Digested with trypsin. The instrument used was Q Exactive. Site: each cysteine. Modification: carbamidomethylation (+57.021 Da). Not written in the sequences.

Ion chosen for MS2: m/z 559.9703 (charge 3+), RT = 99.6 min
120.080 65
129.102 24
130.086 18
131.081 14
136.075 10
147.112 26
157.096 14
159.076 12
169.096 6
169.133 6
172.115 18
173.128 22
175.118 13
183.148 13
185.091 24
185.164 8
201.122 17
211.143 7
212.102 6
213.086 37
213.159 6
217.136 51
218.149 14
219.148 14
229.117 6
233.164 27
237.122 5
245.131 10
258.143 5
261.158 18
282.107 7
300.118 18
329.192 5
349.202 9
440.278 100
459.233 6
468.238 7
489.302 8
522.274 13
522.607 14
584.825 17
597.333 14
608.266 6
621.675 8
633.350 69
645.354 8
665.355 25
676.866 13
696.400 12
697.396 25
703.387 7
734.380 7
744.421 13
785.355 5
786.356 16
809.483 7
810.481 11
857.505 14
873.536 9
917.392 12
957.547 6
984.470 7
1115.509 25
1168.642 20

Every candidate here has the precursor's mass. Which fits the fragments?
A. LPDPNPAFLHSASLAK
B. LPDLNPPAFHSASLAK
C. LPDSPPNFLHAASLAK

(C)

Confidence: 0.99
Identified fragments:
147.112 y1 +K
218.149 y2 +A
489.302 y5 +ASL
697.396 y7 +HA
349.202 y7^2+
810.481 y8 +L
957.547 y9 +F
1168.642 y11 +PN
584.825 y11^2+
633.350 y12^2+ +P
676.866 y13^2+ +S
734.380 y14^2+ +D
522.274 y15^3+ +P
211.143 b2 +LP
129.102 y1-18
130.086 y1-17
201.122 y2-17
183.148 a2
282.107 internal PDS-18
300.118 internal PDS
608.266 internal PDSPPN
120.080 imm. F
522.607 y15^3+ M+1